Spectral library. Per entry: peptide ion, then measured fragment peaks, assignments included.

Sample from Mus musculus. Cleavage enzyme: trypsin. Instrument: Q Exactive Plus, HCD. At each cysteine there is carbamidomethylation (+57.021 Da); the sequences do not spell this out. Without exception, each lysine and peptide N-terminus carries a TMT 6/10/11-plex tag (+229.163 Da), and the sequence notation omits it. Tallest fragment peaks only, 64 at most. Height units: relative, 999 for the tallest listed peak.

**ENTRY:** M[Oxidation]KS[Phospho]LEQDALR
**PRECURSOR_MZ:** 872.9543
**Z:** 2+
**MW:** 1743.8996
110.072 = 31
112.087 = 19 [imm(R-NH3)]
138.055 = 15
157.133 = 19
175.119 = 120 [y1+]
176.159 = 19
230.170 = 126 [cleaved tag]
288.203 = 22 [y2+]
359.240 = 119 [y3+]
376.275 = 58
378.236 = 28
602.326 = 28 [y5+]
609.771 = 15
658.412 = 14
696.378 = 21
713.912 = 17
739.494 = 15
744.404 = 30
745.394 = 21
745.913 = 15
752.910 = 44
753.413 = 66
755.464 = 30
759.392 = 21
762.423 = 19
764.921 = 16
765.414 = 68
766.396 = 21
770.956 = 17
773.425 = 19
773.921 = 127
774.422 = 351
780.370 = 31
781.374 = 34
782.940 = 59
783.437 = 168
791.472 = 92
791.969 = 999
800.467 = 18
800.975 = 136
803.486 = 17 [b3-H3PO4+]
814.405 = 29
814.967 = 56
822.917 = 40
823.411 = 134
823.969 = 609 [precursor-H3PO4++]
831.945 = 16
832.439 = 38
832.973 = 89
840.453 = 30
840.957 = 180 [precursor-CH4SO++]
844.463 = 35
854.474 = 19
855.462 = 32
863.949 = 22 [precursor-H2O++]
864.450 = 26 [precursor-NH3++]
913.475 = 14 [y8-H3PO4+]
939.454 = 17
1224.696 = 29
1288.700 = 14 [b7-H3PO4+]
1408.800 = 15
1425.803 = 16
1426.815 = 29
1490.805 = 18
Confidence: 99%

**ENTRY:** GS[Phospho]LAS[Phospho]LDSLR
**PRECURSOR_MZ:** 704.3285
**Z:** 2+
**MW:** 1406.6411
102.055 = 24
110.072 = 15
112.087 = 17 [imm(R-NH3)]
120.081 = 40
136.076 = 29
158.092 = 27 [y1-NH3+]
173.129 = 13
175.119 = 141 [y1+]
176.160 = 14
199.108 = 15
201.124 = 14
227.103 = 33
230.170 = 101 [cleaved tag]
259.198 = 16 [a1+]
271.177 = 21 [y2-NH3+]
287.191 = 43 [b1+]
288.203 = 25 [y2+]
347.727 = 16
356.213 = 104 [b2-H3PO4+]
357.222 = 22 [y3-H2O+]
375.235 = 224 [y3+]
376.277 = 64
441.302 = 17
454.190 = 22 [b2+]
455.218 = 31
463.306 = 38
469.297 = 43 [b3-H3PO4+]
489.360 = 17
490.263 = 18 [y4+]
520.756 = 17
540.331 = 19 [b4-H3PO4+]
558.346 = 18
564.354 = 27
591.346 = 15
597.347 = 125
603.348 = 47 [y5+]
605.852 = 45
606.351 = 999
609.356 = 15
614.858 = 34
615.357 = 647
624.363 = 47
638.311 = 27 [b4+]
646.336 = 58
654.347 = 17
654.844 = 33
655.340 = 507 [precursor-H3PO4++]
664.345 = 76
672.364 = 35 [y6-H3PO4+]
707.333 = 18 [b5-H3PO4+]
743.402 = 36 [y7-H3PO4+]
837.466 = 71
855.477 = 45
856.485 = 75 [y8-H3PO4+]
924.497 = 22
925.506 = 28
935.449 = 29 [b7-H3PO4+]
982.524 = 15
1036.559 = 15
1037.566 = 17
1053.567 = 32
1054.569 = 59
1057.581 = 31
1072.581 = 18
Confidence: 99%